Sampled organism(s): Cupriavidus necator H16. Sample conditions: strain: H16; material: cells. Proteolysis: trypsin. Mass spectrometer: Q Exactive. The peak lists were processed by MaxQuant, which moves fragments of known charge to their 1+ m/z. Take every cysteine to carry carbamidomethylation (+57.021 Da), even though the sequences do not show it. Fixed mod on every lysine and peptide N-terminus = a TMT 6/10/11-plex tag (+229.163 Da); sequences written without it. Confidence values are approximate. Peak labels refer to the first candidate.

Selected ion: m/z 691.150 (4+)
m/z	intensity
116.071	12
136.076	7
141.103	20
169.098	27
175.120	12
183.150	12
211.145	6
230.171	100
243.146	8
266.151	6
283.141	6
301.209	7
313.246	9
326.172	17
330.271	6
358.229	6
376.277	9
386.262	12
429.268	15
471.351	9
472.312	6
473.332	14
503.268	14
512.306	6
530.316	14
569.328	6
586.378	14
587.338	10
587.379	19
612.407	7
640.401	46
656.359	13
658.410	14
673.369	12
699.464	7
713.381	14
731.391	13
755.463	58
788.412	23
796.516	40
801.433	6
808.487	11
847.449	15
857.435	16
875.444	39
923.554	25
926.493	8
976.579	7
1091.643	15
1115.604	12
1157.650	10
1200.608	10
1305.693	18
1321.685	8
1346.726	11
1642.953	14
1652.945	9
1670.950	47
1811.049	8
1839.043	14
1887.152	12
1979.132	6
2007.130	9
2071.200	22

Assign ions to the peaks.
116.071 y1
473.332 y2
587.379 y3
658.410 y4
755.463 y5
923.554 y7
1091.643 y9
1887.152 y14
301.209 b1
358.229 b2
429.268 b3
530.316 b4
587.338 b5
731.391 b7
788.412 b8
875.444 b9
1200.608 b12
1670.950 b14
1839.043 b16
2007.130 b18
640.401 y4-H2O
2071.200 y17-NH3
512.306 b4-H2O
569.328 b5-H2O
656.359 b6-H2O
713.381 b7-H2O
857.435 b9-H2O
1652.945 b14-H2O
847.449 a9
1642.953 a14
1811.049 a16
1979.132 a18
141.103 int PA-CO
169.098 int PA
183.150 int PL-CO
211.145 int PL
266.151 int PAP
283.141 int PAN
326.172 int PLD
471.351 int LK
472.312 int NK
586.378 int DLK
699.464 int LDLK
796.516 int PLDLK
808.487 int PAPANK
230.171 intact tag

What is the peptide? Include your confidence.
AGATGSGGSPLDLKPAPAPANKP
Reliability: 0.99